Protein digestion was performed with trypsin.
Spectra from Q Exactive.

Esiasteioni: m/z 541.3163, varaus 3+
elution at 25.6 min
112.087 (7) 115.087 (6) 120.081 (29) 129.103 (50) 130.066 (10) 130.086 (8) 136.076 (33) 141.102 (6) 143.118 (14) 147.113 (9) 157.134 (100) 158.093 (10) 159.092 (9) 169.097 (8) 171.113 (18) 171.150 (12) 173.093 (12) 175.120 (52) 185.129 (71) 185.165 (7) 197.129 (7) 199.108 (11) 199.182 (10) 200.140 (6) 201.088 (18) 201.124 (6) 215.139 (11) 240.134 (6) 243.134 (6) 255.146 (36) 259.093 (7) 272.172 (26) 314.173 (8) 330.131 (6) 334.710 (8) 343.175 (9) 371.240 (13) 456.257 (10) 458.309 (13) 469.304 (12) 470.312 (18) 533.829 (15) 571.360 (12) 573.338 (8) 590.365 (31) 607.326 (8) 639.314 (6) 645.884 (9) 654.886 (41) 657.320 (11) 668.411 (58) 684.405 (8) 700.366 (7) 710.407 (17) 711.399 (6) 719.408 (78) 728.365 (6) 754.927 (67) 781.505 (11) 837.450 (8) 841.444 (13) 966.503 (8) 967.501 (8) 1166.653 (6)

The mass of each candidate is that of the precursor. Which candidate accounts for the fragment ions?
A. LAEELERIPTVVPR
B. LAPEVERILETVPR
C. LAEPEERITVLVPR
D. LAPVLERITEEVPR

Select A (LAEELERIPTVVPR). How many b and y ions match? 17 for A, 6 for B, 8 for C and 6 for D.

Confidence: 99%
Matched peaks: [(157.134, "a2"), (719.408, "y12(2+)"), (185.129, "b2"), (754.927, "y13(2+)"), (668.411, "y6"), (175.120, "y1"), (654.886, "y11(2+)"), (255.146, "y2-NH3"), (590.365, "y10(2+)"), (272.172, "y2"), (201.088, "internal AE"), (171.113, "internal PT-CO"), (470.312, "y4"), (710.407, "y12-H2O(2+)"), (533.829, "y9(2+)"), (841.444, "b7"), (371.240, "y3"), (571.360, "y5"), (469.304, "y8(2+)"), (173.093, "internal AE-CO"), (215.139, "internal EL-CO"), (199.108, "internal PT"), (781.505, "y7"), (158.093, "y1-NH3"), (645.884, "y11-H2O(2+)"), (314.173, "b3"), (334.710, "y6(2+)"), (112.087, "imm. R-NH3"), (259.093, "internal EE"), (197.129, "internal VP"), (330.131, "internal AEE"), (243.134, "internal EL"), (201.124, "internal TV")]